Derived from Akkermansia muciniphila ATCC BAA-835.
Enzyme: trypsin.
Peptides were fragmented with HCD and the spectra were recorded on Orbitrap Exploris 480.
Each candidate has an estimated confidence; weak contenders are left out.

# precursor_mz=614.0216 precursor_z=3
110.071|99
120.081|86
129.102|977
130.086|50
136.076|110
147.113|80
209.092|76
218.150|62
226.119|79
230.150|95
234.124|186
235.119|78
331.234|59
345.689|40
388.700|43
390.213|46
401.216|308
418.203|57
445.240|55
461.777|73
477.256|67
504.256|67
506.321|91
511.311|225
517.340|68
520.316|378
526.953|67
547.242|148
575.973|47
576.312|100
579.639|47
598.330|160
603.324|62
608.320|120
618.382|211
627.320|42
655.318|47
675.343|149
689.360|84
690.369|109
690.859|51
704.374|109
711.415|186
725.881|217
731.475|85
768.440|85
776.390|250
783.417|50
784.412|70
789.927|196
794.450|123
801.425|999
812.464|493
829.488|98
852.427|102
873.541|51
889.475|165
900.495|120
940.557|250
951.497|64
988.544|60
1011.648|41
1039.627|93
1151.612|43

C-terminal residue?
K (lysine).

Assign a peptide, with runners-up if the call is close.
GGVRLDLTKVPTVNGWK (confidence 0.99)

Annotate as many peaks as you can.
y1-H2O at 129.102, y1-NH3 at 130.086, y1 at 147.113, internal-TK at 230.150, y3 at 390.213, y7²⁺ at 401.216, b9-H2O²⁺ at 461.777, y4 at 504.256, b10-H2O²⁺ at 511.311, b10²⁺ at 520.316, b6 at 598.330, y5 at 603.324, internal-PTVNGW at 655.318, y6 at 704.374, b7 at 711.415, y7-H2O at 783.417, b8-H2O at 794.450, y7 at 801.425, b8 at 812.464, y8 at 900.495, b9 at 940.557, b10 at 1039.627
Another precursor seems to contribute: NFKAEVYVLTKEEGGR, 3+, precursor 613.99. Ions: y4 at 418.203, y6 at 675.343, b6 at 689.360, y7 at 776.390, b7 at 852.427, y8 at 889.475, b8 at 951.497, y9 at 988.544, y10 at 1151.612